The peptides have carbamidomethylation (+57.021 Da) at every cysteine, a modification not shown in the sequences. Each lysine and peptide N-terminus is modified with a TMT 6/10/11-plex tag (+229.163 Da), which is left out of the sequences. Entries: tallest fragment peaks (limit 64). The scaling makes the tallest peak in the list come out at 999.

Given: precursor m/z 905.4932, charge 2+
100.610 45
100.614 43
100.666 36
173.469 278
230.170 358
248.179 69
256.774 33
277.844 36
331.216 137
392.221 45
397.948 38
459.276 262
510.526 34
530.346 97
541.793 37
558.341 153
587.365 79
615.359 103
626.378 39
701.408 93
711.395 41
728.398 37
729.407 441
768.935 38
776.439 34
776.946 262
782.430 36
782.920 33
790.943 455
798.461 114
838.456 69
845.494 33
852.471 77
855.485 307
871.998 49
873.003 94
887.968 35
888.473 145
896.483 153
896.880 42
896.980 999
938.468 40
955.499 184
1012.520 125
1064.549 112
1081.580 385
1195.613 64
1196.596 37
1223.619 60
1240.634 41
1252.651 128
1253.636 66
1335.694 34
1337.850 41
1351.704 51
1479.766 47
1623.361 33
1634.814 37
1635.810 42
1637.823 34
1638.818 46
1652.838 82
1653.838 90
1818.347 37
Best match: TQVGNPEGPNKPN (firm, 99%)
Modified residues: only the fixed ones
Molecular formula: C72[13C]8H130N20[15N]2O25
Theoretical neutral mass: 1808.9787 Da
Mass error: -3.8 ppm
Matched intensity: 71%
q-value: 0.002
From protein: Fructose-bisphosphate aldolase (CTHT_0050360, G0SD09)
Residues: 291-303
Order taken from the database: P6-E7, P12-N13
Labelled peaks:
100.610 45 none
100.614 43 none
100.666 36 none
173.469 278 none
230.170 358 intact tag
248.179 69 none
256.774 33 none
277.844 36 none
331.216 137 b1
392.221 45 none
397.948 38 none
459.276 262 b2
510.526 34 none
530.346 97 a3
541.793 37 none
558.341 153 b3
587.365 79 y3
615.359 103 b4
626.378 39 int GPNK
701.408 93 y4
711.395 41 b5-H2O
728.398 37 none
729.407 441 b5
768.935 38 none
776.439 34 none
776.946 262 none
782.430 36 b11-NH3++
782.920 33 none
790.943 455 b11++
798.461 114 y5
838.456 69 y6-NH3
845.494 33 none
852.471 77 int PEGPNK
855.485 307 y6
871.998 49 none
873.003 94 none
887.968 35 none
888.473 145 none
896.483 153 parent-H2O++
896.880 42 none
896.980 999 parent-NH3++
938.468 40 b7-NH3
955.499 184 b7
1012.520 125 b8
1064.549 112 y8-NH3
1081.580 385 y8
1195.613 64 y9
1196.596 37 none
1223.619 60 b10
1240.634 41 none
1252.651 128 y10
1253.636 66 none
1335.694 34 none
1337.850 41 none
1351.704 51 y11
1479.766 47 y12
1623.361 33 none
1634.814 37 none
1635.810 42 none
1637.823 34 none
1638.818 46 none
1652.838 82 none
1653.838 90 none
1818.347 37 none

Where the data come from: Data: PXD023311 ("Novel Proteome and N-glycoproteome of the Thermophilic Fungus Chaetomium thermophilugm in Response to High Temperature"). The biological material was derived from Thermochaetoides thermophila. Sample details: strain: CGMCC 3.17990; material: mycelium; medium: CCM medium; time: 3 days growth; temperature: 30, 50 and 55 °C mixed in one TMT set; fraction: 17. Protease used: trypsin. Precursors were fragmented using HCD; instrument: Q Exactive Plus.